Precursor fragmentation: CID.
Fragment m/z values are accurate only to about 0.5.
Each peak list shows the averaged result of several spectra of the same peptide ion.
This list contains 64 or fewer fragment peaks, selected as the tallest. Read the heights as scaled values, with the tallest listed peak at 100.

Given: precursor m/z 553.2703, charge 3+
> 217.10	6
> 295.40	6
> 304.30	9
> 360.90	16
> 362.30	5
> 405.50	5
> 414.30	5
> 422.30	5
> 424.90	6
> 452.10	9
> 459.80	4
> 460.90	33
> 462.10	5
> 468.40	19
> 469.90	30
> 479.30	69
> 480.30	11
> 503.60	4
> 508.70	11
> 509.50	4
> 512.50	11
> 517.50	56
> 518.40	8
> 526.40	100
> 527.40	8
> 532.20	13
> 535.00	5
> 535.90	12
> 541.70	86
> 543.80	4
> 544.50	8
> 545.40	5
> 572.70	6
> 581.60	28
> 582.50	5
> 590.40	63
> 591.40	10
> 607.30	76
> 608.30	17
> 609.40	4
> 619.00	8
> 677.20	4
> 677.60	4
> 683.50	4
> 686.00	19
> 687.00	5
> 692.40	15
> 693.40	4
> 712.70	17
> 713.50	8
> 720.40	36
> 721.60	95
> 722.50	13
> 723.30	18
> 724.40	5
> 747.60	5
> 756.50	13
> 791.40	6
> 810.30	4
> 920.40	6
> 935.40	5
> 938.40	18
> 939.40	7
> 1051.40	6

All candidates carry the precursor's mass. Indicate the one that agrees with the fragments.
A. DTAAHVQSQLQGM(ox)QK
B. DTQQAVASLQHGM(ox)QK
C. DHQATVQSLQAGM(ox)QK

Best fit: A

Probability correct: 99%
Labelled peaks: 422.30: y3 | 479.30: y4 | 607.30: y5 | 304.30: y5(2+) | 720.40: y6 | 360.90: y6(2+) | 424.90: y7(2+) | 935.40: y8 | 468.40: y8(2+) | 532.20: y9(2+) | 686.00: y12(2+) | 721.60: y13(2+) | 217.10: b2 | 723.30: b7 | 362.30: b7(2+) | 810.30: b8 | 938.40: b9 | 469.90: b9(2+) | 1051.40: b10 | 526.40: b10(2+) | 590.40: b11(2+) | 619.00: b12(2+) | 692.40: b13(2+) | 756.50: b14(2+) | 920.40: b9-H2O | 460.90: b9-H2O(2+) | 517.50: b10-H2O(2+) | 480.30: y4 isotope | 608.30: y5 isotope | 724.40: b7 isotope | 939.40: b9 isotope